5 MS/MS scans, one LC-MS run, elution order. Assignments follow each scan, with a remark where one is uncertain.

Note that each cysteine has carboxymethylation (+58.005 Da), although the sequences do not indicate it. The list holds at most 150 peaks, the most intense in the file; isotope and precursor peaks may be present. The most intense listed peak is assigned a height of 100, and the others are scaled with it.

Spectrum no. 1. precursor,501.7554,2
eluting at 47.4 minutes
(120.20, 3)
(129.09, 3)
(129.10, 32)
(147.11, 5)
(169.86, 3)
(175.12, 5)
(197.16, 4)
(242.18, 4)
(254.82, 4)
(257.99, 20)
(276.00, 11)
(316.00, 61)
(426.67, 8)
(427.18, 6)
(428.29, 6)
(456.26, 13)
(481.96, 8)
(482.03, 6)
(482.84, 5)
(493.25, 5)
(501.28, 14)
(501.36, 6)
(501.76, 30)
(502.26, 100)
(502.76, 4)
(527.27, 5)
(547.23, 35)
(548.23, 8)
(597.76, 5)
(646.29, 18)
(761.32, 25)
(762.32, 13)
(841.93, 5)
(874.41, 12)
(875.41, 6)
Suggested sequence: KLDVPCGGR (confident)
PTMs: only the fixed ones; From protein: Collagen alpha-2(IV) chain (Col4a2, P08122); Observed mass: 1001.496 Da; Order not shown by the fragments: P5-G8
Interpreted peaks: y1 (175.12); b2 (242.18); precursor-NH3++ (493.25); precursor++ (501.76); y5 (547.23); y5 isotope (548.23); y6 (646.29); y7 (761.32); y7 isotope (762.32); y8 (874.41); y8 isotope (875.41)

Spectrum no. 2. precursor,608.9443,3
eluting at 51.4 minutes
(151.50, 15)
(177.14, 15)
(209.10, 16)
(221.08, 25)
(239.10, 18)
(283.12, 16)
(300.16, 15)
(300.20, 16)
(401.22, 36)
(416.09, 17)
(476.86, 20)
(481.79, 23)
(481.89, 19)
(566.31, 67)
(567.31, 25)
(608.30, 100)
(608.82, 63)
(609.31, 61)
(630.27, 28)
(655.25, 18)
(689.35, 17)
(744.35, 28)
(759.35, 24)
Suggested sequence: SRPPQPCQEDEVPER (tentative)
Observed mass: 1823.811 Da
Interpreted peaks: y3 (401.22); b5 (566.31); b5 isotope (567.31); y10++ (630.27); y6 (744.35)

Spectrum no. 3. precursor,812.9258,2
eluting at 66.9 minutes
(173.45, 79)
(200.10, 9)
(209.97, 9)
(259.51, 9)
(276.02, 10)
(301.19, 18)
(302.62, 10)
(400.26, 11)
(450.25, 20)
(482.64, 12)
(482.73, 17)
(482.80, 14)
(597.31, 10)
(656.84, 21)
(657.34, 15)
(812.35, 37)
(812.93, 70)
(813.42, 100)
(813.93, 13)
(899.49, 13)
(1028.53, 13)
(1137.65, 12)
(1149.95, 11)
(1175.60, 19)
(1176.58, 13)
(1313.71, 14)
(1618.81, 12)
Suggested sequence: AQIHFEGSGAQVVGPK (fairly confident)
PTMs: none; Observed mass: 1623.837 Da; Order not shown by the fragments: A1-Q2, G7-V12, G14-K16
Interpreted peaks: b2 (200.10); y3 (301.19); y4 (400.26); b4 (450.25); b5 (597.31); y13++ (656.84); y13++ isotope (657.34); precursor++ (812.93); precursor++ isotope (813.42); precursor++ 2nd isotope (813.93); y10 (899.49); y11 (1028.53); y12 (1175.60)

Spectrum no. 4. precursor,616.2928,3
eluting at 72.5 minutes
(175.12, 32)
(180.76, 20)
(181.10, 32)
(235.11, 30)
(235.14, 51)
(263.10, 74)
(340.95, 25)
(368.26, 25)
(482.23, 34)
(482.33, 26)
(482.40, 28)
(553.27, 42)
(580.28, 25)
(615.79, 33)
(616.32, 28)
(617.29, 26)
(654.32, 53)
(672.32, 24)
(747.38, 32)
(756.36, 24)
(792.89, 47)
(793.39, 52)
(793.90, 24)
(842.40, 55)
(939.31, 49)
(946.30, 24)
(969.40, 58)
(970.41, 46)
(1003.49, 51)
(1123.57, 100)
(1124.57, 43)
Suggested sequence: FDATCKPLASTTQYSR (fairly confident)
PTMs: only the fixed ones; From protein: Myoferlin (Myof, Q69ZN7); Observed mass: 1845.857 Da; Order not shown by the fragments: F1-D2, A3-K6, P7-A9, S10-T11, Q13-S15
Interpreted peaks: y1 (175.12); a2 (235.11); b2 (263.10); y4 (553.27); y5 (654.32); y14++ (792.89); y14++ isotope (793.39); y14++ 2nd isotope (793.90); y7 (842.40); y10 (1123.57); y10 isotope (1124.57)

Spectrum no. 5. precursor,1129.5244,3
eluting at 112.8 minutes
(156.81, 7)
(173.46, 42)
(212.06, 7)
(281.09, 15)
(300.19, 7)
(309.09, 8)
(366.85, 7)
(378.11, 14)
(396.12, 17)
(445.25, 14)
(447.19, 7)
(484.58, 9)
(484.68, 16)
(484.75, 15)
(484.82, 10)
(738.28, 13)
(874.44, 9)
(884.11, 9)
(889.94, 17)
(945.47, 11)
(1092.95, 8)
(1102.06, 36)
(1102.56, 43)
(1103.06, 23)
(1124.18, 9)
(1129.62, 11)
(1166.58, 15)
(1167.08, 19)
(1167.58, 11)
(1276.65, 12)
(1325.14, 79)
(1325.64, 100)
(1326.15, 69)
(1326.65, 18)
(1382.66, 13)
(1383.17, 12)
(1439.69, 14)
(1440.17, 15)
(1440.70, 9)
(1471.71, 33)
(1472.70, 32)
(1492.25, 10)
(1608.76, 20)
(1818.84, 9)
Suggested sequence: CFSIDNPGYEPEVVAVHPGGDTVAVGGTDGNVR (fairly confident)
PTMs: only the fixed ones; From protein: WD repeat-containing protein 1 (Wdr1, O88342); Observed mass: 3385.551 Da; Order not shown by the fragments: C1-F2, D5-N6, P7-Y9, P11-V14, A15-V16, P18-V23, V25-D29, G30-R33
Interpreted peaks: a2 (281.09); b2 (309.09); b3-H2O (378.11); b3 (396.12); y4 (445.25); int PGYE (447.19); b6 (738.28); y9 (874.44); y19++ (889.94); y10 (945.47); y23++ (1102.06); y23++ isotope (1102.56); y23++ 2nd isotope (1103.06); y24++ (1166.58); y24++ isotope (1167.08); y24++ 2nd isotope (1167.58); y27++ (1325.14); y27++ isotope (1325.64); y27++ 2nd isotope (1326.15); y27++ 3rd isotope (1326.65); y29++ (1439.69); y16 (1471.71); y16 isotope (1472.70); y17 (1608.76)

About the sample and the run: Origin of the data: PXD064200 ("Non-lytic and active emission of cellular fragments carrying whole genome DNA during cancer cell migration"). The sample is from Mus musculus. Protease: trypsin. Spectra from Orbitrap Fusion.